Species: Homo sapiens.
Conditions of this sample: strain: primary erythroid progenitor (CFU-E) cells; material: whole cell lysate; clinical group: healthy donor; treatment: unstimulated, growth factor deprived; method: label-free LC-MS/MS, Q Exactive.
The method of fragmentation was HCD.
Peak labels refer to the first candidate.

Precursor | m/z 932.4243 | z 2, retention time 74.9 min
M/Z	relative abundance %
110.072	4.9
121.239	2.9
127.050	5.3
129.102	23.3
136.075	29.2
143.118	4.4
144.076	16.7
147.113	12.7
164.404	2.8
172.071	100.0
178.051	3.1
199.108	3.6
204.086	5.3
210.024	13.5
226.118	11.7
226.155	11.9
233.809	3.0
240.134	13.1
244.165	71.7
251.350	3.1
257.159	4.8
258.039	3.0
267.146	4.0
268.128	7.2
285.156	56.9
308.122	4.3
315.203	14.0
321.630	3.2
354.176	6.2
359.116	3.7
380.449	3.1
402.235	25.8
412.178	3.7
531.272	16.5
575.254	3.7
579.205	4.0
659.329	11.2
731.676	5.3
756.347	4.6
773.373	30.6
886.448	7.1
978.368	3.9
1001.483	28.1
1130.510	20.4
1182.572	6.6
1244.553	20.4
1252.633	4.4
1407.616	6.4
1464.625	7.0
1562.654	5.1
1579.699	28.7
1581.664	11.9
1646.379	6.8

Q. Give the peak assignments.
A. 147.113 y_1 +K | 244.165 y_2 +P | 315.203 y_3 +A | 402.235 y_4 +S | 531.272 y_5 +E | 659.329 y_6 +Q | 773.373 y_7 +N | 886.448 y_8 +I | 1001.483 y_9 +D | 1130.510 y_10 +E | 1244.553 y_11 +N | 1407.616 y_12 +Y | 1464.625 y_13 +G | 1579.699 y_14 +N(+0.98) | 172.071 b_2 +NG | 285.156 b_3 +I | 978.368 b_9 | 129.102 y_1-H2O | 226.155 y_2-H2O | 756.347 y_7-NH3 | 1562.654 y_14-NH3 | 267.146 b_3-H2O | 268.128 b_3-NH3 | 144.076 a_2 | 257.159 a_3 | 359.116 int. NED | 136.075 immonium Y

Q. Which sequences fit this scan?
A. NGIN(+0.98)GYNEDINQESAPK
Chance of being right: 0.99
Not ruled out: none

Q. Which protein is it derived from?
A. DNA replication licensing factor MCM6 (MCM6, Q14566), residues 694 to 710.

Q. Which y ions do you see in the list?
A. y1, y2, y3, y4, y5, y6, y7, y8, y9, y10, y11, y12, y13 and y14.

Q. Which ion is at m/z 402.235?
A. Ion: y_4. m/z: 402.235. Corresponds to the last 4 residues (SAPK), charge 1+.